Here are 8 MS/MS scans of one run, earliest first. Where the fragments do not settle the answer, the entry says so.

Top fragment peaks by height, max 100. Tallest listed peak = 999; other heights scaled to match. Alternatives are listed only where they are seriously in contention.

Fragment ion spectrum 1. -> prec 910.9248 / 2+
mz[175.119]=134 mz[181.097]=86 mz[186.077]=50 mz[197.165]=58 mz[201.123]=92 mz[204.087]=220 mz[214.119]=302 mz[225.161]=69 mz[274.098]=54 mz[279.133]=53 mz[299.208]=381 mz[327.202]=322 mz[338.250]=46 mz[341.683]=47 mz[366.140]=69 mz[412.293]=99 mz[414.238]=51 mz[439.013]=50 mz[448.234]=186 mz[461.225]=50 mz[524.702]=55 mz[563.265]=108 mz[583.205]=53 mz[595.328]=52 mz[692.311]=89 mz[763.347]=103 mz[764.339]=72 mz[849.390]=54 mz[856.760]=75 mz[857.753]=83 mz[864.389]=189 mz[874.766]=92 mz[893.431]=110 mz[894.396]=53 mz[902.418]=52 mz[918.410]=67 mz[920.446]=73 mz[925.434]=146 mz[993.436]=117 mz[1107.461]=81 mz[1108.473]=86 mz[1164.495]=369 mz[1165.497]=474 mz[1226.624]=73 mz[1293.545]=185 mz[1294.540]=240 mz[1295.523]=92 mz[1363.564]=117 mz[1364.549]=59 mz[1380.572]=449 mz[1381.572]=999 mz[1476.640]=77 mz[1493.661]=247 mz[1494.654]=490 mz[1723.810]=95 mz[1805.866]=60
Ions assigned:
175.119: y1
214.119: b3
299.208: a4
327.202: b4
448.234: y4
563.265: y5
692.311: y6
763.347: y7
864.389: y8
993.436: y9
1107.461: y10
1108.473: y10+i
1164.495: y11
1165.497: y11+i
1293.545: y12
1294.540: y12+i
1363.564: y13-NH3
1380.572: y13
1381.572: y13+i
1476.640: y14-NH3
1493.661: y14
1494.654: y14+i
Suggested sequence: GVGIISEGNETAEDMAAR as its M+1 isotope
Est. probability: 98%
Alternatives: n/a
Modified residues: none; Matched intensity: 70%; Cleavages seen: 13 of 17; Observed mass: 1819.835 Da (M+1 peak); Stretches of unproven order: G1-G3, M15-A17

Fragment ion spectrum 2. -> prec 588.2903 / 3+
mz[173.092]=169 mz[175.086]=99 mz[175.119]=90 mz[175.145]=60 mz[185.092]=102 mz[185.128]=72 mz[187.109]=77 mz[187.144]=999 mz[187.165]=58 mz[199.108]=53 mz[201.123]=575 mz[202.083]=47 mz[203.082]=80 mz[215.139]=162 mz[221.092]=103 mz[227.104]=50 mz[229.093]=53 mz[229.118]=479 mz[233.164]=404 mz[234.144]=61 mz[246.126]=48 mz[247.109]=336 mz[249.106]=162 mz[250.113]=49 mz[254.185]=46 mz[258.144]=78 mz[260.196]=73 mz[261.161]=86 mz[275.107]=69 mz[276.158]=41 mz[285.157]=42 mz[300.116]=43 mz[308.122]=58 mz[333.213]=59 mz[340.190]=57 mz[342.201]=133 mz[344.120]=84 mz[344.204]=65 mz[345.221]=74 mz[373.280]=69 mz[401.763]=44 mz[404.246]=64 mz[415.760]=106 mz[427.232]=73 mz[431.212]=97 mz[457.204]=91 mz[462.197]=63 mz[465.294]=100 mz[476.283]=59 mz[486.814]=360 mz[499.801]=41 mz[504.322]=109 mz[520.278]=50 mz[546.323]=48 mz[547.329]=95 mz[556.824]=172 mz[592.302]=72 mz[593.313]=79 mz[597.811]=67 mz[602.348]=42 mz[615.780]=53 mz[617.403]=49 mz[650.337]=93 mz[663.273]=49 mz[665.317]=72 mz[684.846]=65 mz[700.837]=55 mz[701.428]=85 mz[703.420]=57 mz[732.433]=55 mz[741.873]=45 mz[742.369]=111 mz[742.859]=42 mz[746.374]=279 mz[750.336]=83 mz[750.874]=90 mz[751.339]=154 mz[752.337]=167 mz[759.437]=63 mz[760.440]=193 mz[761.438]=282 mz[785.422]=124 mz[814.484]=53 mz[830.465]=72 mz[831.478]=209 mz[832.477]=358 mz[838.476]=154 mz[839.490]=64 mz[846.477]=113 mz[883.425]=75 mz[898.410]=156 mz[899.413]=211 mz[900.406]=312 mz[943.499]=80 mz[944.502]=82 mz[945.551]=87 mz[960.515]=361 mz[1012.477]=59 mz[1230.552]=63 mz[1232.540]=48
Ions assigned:
233.164: a2
258.144: y2-H2O
261.161: b2
276.158: y2
520.278: y4
615.780: y10²⁺
665.317: y11²⁺
700.837: y12²⁺
746.374: y6
883.425: y7
1012.477: y8
1230.552: y10
Suggested sequence: FLTAVSMEHPEMLEK as its M+1 isotope
Est. probability: 90%
Alternatives: n/a
Modified residues: none; Matched intensity: 11%; Cleavages seen: 9 of 14; Observed mass: 1761.849 Da (M+1 peak); Stretches of unproven order: F1-L2, S6-M7, P10-E11, M12-L13, E14-K15

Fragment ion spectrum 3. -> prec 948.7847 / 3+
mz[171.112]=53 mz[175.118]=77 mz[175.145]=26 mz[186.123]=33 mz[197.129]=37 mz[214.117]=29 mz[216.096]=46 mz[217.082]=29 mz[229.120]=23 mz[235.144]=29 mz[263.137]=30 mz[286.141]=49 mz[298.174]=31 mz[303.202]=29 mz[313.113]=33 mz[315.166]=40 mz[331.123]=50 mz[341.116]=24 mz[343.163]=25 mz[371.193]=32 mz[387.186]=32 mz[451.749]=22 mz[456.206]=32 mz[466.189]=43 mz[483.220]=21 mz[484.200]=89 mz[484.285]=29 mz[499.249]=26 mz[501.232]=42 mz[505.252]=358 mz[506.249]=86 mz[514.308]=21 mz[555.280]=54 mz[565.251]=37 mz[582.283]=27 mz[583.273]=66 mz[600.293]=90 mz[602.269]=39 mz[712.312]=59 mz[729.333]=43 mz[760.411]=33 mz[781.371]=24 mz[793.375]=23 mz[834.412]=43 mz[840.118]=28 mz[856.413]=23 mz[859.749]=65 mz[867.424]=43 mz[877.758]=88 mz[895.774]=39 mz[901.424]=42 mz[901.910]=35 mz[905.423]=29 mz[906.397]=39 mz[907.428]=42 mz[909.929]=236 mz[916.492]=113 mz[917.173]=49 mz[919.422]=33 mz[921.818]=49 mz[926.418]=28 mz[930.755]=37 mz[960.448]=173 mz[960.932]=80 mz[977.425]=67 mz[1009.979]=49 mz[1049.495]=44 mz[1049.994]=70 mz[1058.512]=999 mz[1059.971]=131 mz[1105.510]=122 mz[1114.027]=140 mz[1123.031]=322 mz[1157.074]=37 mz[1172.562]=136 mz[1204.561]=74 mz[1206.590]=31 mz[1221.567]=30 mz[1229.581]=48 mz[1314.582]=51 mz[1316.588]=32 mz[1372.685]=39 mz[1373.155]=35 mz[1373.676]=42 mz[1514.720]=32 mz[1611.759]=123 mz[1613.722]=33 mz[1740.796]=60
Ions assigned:
171.112: b2
175.118: y1
186.123: internal NV-CO
197.129: internal PV
214.117: internal NV
216.096: internal TN
217.082: internal DT
229.120: internal LD
286.141: b3
298.174: internal PVT
313.113: internal DTN-H2O
315.166: internal TNV
331.123: internal DTN
343.163: internal NVE
387.186: b4
456.206: internal PVSGN[+0.9840]
483.220: b5-H2O
484.200: b5-NH3
501.232: b5
505.252: y4
582.283: b6-H2O
583.273: b6-NH3
600.293: b6
602.269: y5-H2O
712.312: b7-NH3
729.333: b7
901.424: y17-NH3²⁺
909.929: y17²⁺
960.448: y9
1009.979: y19²⁺
1049.495: y20-H2O²⁺
1049.994: y20-NH3²⁺
1058.512: y20²⁺
1114.027: y21-H2O²⁺
1123.031: y21²⁺
1172.562: y22²⁺
1229.581: y23²⁺
Suggested sequence: GLDTNVEPVTPGSAVMC[+57.0215]RPVSGN[+0.9840]GSWR
Est. probability: 85%
Alternatives: n/a
Modified residues: carbamidomethylation on C17 and deamidation on N23; Matched intensity: 61%; Cleavages seen: 11 of 26; Observed mass: 2843.332 Da; Stretches of unproven order: G1-L2, V9-T10, P11-R18, P19-N23, G24-W26

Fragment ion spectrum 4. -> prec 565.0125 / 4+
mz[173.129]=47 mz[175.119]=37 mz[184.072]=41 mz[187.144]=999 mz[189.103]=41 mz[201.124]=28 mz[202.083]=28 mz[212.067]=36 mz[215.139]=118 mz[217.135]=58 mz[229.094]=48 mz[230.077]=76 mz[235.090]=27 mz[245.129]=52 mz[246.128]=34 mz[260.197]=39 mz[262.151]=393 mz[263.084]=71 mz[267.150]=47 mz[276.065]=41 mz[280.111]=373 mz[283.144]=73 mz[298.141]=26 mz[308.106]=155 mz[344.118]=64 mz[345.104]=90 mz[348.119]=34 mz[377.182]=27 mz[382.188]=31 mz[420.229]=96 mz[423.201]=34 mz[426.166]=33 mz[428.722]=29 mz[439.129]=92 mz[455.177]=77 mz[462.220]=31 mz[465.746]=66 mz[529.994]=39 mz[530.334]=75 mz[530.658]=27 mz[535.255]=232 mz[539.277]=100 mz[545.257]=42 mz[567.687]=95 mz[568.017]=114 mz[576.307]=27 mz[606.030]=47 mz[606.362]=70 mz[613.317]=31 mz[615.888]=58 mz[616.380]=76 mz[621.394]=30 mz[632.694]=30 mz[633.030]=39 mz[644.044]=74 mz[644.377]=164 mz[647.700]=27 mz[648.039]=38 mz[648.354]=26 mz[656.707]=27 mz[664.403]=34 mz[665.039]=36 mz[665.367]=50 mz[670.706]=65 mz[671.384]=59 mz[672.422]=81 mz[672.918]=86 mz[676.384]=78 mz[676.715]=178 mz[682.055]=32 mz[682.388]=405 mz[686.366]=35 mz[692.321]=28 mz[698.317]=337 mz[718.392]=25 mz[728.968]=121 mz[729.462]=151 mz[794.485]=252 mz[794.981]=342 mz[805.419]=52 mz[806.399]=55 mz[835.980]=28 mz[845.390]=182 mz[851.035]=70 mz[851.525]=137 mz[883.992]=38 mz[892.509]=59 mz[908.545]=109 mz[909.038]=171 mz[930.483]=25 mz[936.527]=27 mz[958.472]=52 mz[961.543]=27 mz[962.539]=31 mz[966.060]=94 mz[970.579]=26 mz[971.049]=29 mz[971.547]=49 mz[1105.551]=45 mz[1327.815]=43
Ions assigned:
260.197: y2
280.111: a2
308.106: b2
420.229: y3
423.201: y6²⁺
455.177: b3
535.255: y4
698.317: y5
845.390: y6
958.472: y7
Suggested sequence: C[+57.0215]FFPFHYKN[+0.9840]GIFYDC[+57.0215]IK
Est. probability: 85%
Alternatives: C[+57.0215]FFPFHYKNGIFYDC[+57.0215]IK as its M+1 isotope (prob. 5%)
The 1 Da shift has two readings: isotope or deamidation.
Modified residues: carbamidomethylation on C1, deamidation on N9 and carbamidomethylation on C15; Matched intensity: 18%; Cleavages seen: 8 of 16; Observed mass: 2256.021 Da; Stretches of unproven order: C1-F2, P4-G10, I16-K17

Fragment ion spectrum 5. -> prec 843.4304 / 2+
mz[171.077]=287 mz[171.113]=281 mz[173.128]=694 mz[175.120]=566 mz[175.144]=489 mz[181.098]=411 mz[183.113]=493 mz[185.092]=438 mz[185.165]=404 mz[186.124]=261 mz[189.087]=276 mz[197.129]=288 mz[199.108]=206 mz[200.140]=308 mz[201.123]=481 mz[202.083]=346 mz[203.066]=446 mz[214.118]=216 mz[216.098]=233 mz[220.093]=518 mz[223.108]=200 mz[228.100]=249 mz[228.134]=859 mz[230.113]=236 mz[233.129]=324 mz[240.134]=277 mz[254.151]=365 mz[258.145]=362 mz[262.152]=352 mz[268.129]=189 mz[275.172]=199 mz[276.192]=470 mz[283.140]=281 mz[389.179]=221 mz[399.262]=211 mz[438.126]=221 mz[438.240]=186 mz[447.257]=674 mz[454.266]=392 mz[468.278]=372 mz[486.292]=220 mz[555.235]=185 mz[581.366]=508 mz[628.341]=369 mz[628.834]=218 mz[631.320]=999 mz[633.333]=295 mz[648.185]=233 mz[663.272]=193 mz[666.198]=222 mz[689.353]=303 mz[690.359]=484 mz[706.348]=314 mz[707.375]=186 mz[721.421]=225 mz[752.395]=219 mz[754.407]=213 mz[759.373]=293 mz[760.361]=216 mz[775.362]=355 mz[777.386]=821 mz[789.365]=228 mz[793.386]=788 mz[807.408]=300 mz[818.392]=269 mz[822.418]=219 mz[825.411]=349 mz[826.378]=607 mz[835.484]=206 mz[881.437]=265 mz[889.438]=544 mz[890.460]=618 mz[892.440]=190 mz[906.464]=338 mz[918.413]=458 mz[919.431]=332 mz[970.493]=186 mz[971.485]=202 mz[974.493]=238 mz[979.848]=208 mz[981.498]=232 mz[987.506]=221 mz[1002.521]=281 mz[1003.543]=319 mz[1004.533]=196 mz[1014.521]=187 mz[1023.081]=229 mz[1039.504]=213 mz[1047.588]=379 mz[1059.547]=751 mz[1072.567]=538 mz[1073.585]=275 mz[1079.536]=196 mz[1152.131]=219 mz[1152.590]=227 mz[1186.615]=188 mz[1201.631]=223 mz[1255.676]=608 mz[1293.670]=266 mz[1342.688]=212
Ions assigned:
228.100: b3-H2O
258.145: y2-NH3
275.172: y2
628.341: y11²⁺
689.353: y5
690.359: y5+i
807.408: y15²⁺
818.392: y6
889.438: y7
1002.521: y8
1059.547: y9
1255.676: y11
1342.688: y12
Suggested sequence: ASSPSPVGIAEWLDQK as its M+1 isotope
Est. probability: 90%
Alternatives: n/a
Modified residues: none; Matched intensity: 15%; Cleavages seen: 9 of 15; Observed mass: 1684.846 Da (M+1 peak); Stretches of unproven order: S2-P4, P6-V7, W12-D14, Q15-K16

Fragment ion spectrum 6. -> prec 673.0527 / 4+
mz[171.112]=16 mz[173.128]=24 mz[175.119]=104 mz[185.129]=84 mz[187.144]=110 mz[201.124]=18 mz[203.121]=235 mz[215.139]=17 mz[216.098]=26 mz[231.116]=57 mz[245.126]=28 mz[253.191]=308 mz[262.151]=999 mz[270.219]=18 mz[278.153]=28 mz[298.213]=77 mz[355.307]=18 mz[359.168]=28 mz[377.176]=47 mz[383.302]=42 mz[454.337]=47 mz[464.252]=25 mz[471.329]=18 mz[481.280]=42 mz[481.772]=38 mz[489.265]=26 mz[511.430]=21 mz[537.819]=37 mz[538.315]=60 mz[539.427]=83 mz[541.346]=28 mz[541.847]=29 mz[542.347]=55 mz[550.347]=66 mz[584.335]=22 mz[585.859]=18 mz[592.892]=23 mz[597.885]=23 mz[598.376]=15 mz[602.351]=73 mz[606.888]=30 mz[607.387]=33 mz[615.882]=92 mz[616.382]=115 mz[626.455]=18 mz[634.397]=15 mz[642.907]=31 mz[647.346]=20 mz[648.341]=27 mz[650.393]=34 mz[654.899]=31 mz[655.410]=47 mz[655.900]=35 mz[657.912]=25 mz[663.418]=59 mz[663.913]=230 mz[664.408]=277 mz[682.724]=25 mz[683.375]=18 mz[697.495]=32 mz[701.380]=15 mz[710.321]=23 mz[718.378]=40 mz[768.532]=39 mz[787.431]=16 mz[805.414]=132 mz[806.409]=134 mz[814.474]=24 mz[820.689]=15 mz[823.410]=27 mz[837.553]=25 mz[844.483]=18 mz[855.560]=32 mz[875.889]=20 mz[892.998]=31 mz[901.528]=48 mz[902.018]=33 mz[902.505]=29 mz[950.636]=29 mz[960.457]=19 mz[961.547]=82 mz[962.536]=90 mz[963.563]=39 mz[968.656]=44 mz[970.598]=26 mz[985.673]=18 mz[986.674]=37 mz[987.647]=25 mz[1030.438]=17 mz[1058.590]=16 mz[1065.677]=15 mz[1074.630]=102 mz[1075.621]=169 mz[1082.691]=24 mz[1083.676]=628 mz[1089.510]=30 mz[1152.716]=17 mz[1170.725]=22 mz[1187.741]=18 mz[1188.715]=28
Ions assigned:
203.121: a2
231.116: b2
278.153: y2
464.252: y4
710.321: y6
823.410: y7
875.889: y15²⁺
960.457: y8
1030.438: y18²⁺
1089.510: y9
Suggested sequence: MVASQLDGHMN[+0.9840]GQMVEHLMDSVMK
Est. probability: 75%
Alternatives: n/a
Observed mass: 2688.182 Da

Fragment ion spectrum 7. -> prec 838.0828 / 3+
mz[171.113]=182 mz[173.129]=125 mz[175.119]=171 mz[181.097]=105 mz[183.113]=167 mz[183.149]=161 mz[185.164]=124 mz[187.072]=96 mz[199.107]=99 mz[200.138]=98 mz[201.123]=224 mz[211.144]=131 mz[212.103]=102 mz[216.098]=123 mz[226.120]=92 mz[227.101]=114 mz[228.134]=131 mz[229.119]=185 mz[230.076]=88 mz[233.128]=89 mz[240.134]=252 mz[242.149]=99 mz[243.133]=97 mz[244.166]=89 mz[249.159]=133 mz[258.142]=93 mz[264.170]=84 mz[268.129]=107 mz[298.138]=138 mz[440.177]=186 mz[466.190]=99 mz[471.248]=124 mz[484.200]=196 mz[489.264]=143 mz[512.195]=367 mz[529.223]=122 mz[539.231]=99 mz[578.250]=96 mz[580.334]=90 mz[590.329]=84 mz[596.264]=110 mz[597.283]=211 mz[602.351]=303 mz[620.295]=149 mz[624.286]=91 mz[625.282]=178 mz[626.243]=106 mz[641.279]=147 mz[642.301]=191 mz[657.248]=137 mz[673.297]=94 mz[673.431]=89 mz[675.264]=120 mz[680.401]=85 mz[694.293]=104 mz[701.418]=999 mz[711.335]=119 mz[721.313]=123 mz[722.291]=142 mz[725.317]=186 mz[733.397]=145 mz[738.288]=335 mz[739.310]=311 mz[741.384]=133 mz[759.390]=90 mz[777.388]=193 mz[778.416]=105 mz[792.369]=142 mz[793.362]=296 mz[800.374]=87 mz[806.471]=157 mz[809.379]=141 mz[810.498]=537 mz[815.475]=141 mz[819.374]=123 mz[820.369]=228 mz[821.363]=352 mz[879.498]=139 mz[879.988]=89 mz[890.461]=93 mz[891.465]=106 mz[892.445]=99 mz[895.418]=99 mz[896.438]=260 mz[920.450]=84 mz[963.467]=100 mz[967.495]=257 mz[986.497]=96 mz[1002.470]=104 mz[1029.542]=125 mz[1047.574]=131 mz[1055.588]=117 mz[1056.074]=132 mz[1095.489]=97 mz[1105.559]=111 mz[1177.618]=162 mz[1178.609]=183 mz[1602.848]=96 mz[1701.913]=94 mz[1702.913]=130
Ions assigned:
175.119: y1
249.159: a2
620.295: y5
733.397: y6
793.362: b7
896.438: y7
967.495: y8
1177.618: y10
Suggested sequence: YILSDNSPAPEFPLAYLTTENR as its M+1 isotope
Est. probability: 65%
Alternatives: YILSDN[+0.9840]SPAPEFPLAYLTTENR (prob. 10%)
The 1 Da shift has two readings: isotope or deamidation.
Observed mass: 2511.227 Da (M+1 peak)

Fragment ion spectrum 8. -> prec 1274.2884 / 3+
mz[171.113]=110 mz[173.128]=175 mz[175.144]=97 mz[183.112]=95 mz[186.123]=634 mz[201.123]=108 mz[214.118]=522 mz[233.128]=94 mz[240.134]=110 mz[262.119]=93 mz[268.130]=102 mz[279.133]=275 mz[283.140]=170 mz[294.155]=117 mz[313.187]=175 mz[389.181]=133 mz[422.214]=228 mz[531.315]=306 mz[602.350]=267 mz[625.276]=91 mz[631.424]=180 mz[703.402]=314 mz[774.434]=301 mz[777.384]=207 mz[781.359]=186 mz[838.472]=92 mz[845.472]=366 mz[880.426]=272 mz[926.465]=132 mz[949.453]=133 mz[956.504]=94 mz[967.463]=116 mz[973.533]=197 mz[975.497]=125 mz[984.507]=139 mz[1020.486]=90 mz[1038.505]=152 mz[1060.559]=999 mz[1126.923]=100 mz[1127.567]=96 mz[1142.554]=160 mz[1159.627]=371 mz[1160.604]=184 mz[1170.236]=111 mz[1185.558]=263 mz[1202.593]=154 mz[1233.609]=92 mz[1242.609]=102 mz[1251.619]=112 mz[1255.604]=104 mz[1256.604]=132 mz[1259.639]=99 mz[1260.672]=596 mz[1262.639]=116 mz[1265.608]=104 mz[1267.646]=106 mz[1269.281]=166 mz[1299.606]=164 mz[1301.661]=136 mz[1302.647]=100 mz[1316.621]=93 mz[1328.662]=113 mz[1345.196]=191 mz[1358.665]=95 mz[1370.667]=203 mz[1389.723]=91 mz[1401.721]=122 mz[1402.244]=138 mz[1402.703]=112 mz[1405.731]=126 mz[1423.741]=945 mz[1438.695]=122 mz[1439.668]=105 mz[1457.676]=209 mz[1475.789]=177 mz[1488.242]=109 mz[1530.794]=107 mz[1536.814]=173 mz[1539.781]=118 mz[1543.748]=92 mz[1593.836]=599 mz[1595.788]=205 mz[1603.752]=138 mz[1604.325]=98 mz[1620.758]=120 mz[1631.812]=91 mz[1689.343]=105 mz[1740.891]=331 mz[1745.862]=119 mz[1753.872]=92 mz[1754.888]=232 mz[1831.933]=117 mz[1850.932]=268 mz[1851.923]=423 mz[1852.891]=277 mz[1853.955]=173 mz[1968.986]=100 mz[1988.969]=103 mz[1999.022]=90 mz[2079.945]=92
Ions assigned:
171.113: internal GL
173.128: internal TV-CO
183.112: internal TV-H2O
201.123: internal TV
262.119: internal FN
294.155: b3
422.214: b4
531.315: y5
602.350: y6
703.402: y7
774.434: y8
781.359: b7
845.472: y9
880.426: b8
949.453: b9-H2O
956.504: y10-NH3
967.463: b9
973.533: y10
1020.486: b10-H2O
1038.505: b10
1060.559: y11
1159.627: y12
1185.558: b11
1260.672: y13
1299.606: b12
1370.667: b13
1405.731: y14-H2O
1423.741: y14
1439.668: b14-H2O
1457.676: b14
1536.814: y15
1593.836: y16
1620.758: b15
1740.891: y17
2079.945: b20
Suggested sequence: GVHQPFDVSAFNASYSDSGLFGIYTVSQAATAGDVIK as its M+1 isotope
Est. probability: 99%
Alternatives: n/a
Modified residues: none; Matched intensity: 48%; Cleavages seen: 24 of 36; Observed mass: 3819.843 Da (M+1 peak); Stretches of unproven order: G1-H3, P5-D7, S16-L20, G33-K37

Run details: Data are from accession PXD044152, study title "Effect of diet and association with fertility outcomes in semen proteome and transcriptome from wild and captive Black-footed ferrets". Sample organism: Mustela nigripes. Proteolysis was carried out with trypsin.